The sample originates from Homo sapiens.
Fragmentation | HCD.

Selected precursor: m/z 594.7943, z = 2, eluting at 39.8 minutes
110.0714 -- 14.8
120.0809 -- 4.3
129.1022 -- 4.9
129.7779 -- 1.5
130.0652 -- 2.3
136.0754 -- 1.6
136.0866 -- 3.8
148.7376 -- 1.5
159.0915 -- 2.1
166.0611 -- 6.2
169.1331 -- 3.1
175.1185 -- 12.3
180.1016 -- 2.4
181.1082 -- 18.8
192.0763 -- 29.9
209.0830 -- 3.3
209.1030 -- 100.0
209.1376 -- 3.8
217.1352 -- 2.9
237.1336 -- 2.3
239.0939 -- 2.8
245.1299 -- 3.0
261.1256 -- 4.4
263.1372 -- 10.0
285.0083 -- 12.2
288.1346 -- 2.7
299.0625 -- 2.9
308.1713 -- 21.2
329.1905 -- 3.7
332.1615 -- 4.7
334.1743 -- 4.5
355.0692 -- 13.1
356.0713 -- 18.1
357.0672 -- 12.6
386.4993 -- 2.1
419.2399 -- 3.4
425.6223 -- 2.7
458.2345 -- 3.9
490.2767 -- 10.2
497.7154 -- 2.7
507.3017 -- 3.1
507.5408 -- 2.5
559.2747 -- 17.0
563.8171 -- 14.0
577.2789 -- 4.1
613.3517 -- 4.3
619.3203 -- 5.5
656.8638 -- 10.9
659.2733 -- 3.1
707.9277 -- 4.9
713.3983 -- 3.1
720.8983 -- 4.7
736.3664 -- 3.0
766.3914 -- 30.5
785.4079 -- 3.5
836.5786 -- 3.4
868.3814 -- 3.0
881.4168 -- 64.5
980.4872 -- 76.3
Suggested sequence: AHVDFEAMLR (confidence 99%)
Molecular formula: C52H81N15O15S
Intensity explained: 63%
Measured neutral mass: 1187.574 Da
Residues the ladder does not order: M8-L9
Interpreted peaks: 209.1030 [b2+], 980.4872 [y8+], 881.4168 [y7+], 766.3914 [y6+], 308.1713 [b3+], 181.1082 [a2+], 559.2747 [y9++], 110.0714 [Imm-H], 175.1185 [y1+], 490.2767 [y4+], 619.3203 [y5+], 120.0809 [Imm-F], 209.1376 [int(HV-CO)], 419.2399 [y3+], 245.1299 [int(ML)], 217.1352 [int(ML-CO)], 237.1336 [int(HV)]